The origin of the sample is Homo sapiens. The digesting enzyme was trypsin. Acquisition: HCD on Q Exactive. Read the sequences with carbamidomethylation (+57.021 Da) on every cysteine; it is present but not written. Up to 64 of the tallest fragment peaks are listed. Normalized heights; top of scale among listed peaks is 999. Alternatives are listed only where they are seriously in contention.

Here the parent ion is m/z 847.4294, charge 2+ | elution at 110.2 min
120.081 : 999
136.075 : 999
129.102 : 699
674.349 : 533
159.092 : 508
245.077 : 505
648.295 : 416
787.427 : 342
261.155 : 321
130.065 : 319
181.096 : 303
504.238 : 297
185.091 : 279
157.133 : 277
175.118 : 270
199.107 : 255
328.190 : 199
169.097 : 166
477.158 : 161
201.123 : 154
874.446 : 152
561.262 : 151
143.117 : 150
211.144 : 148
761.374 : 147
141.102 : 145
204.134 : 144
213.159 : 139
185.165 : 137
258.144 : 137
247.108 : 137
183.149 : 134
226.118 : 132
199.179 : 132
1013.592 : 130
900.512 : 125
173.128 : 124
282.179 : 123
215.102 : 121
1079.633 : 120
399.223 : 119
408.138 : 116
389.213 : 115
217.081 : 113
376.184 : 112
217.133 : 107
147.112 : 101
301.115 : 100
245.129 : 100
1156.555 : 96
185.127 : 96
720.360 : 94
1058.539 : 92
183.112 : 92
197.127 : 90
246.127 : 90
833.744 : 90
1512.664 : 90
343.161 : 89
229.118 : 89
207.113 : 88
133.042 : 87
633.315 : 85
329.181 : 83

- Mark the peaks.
  y1 +K: 147.112
y2 +G: 204.134
y4 +NA: 389.213
y5 +D: 504.238
y7 +GL: 674.349
y8 +L: 787.427
y9 +I: 900.512
y10 +L: 1013.592
b2 +DE: 245.077
b3 +Y: 408.138
y1-H2O: 129.102
y3-NH3: 258.144
a2: 217.081
internal DNA: 301.115
internal LDN: 343.161
internal LGLD: 399.223
imm C(cam): 133.042
imm Y: 136.075

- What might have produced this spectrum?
  DEYCILILGLDNAGK
Probability correct: 99%

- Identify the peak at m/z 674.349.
  m/z 674.349 is identified as y7, representing the last 7 residues (GLDNAGK), charge 1+.

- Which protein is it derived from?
  ADP-ribosylation factor-related protein 1 (ARFRP1, Q13795), residues 16 to 30.